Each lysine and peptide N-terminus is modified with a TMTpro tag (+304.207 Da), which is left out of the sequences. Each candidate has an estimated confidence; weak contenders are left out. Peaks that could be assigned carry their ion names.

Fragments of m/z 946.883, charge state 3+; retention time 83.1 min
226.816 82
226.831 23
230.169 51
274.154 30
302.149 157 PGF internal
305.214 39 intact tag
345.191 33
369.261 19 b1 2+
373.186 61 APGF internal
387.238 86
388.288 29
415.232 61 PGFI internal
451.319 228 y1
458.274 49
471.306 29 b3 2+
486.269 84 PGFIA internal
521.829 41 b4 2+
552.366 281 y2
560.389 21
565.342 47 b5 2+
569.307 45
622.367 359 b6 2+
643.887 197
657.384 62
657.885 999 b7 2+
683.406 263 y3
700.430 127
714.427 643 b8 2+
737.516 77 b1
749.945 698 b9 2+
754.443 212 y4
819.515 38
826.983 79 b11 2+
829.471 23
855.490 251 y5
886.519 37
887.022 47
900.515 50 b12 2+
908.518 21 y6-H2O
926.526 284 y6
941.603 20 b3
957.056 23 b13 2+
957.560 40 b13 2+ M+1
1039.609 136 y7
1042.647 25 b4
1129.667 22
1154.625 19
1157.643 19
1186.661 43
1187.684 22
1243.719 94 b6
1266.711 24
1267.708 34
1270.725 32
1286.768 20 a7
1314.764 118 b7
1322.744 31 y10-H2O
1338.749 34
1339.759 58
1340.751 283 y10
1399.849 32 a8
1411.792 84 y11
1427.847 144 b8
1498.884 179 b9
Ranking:
1. KGFTSNAIAPGFIATAMTK, 99%
Modifications: only the fixed ones
Elemental formula: C111[13C]21H215N25[15N]6O34S
Calculated monoisotopic mass: 2837.6295 Da
Share of listed intensity explained: 83%
Protein: 3-oxoacyl-ACP reductase (B9G79_16915, A0A1Z3NCE0)
Precursor neutral mass: 2837.627 Da
Order not fixed by the main ion series: G2-F3, P10-G11

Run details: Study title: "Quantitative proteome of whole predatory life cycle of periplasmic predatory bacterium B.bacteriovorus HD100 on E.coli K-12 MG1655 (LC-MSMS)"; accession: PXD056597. The origin of the sample is Bdellovibrio bacteriovorus HD100. Digestion protease: trypsin. The measurements were made on Orbitrap Fusion Lumos.